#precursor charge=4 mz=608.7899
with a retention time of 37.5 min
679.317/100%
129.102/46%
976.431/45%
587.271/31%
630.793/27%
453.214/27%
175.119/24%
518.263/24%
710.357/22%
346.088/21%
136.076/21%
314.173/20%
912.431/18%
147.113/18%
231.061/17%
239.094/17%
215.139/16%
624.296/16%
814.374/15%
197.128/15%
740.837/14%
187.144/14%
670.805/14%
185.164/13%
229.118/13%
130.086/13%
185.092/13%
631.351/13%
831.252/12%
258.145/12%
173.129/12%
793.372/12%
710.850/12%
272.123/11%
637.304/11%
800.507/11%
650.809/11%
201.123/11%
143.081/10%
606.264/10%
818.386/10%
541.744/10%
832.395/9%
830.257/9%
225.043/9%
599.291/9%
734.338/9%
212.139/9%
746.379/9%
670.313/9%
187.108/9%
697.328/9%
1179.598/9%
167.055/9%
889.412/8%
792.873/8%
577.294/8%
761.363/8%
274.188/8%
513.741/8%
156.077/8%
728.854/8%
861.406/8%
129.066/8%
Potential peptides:
1. KM[+15.9949]EIIDDDVPSFH[+57.0215]AHGYQEK [uncertain, 50%]
2. KM[+15.9949]EIIDDDVPSFHAH[+57.0215]GYQEK [outside chance, 25%]
3. other [outside chance, 25%]
Precursor neutral mass: 2431.130 Da
Marked peaks for the leading candidate: y11^2+ (679.317); y1-H2O (129.102); b8 (976.431); y9^2+ (587.271); y10^2+ (630.793); y11^3+ (453.214); b4 (518.263); DDD internal (346.088); Y immonium (136.076); b8-CH4SO (912.431); y1 (147.113); DD internal (231.061); y5 (624.296); y7-H2O (814.374); VP internal (197.128); y11-NH3^2+ (670.805); ID internal (229.118); y1-NH3 (130.086); PS internal (185.092); b5 (631.351); y2-H2O (258.145); ID-CO internal (201.123); y7 (832.395); PSFH[+57.0215]AH internal (734.338); b2-CH4SO (212.139); b6 (746.379); y11-H2O^2+ (670.313); y6 (761.363); y8^2+ (513.741); y12^2+ (728.854); b7 (861.406)

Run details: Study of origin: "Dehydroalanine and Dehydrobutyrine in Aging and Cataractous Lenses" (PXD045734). Sample source (organism): Homo sapiens. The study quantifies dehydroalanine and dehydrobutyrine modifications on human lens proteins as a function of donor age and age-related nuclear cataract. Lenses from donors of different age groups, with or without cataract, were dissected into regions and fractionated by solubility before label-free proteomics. The sample: material: lens fiber cells; extract: urea-insoluble fraction; lens region: cortex. Proteins were proteolysed with trypsin. Precursors were fragmented using HCD; instrument: Q Exactive.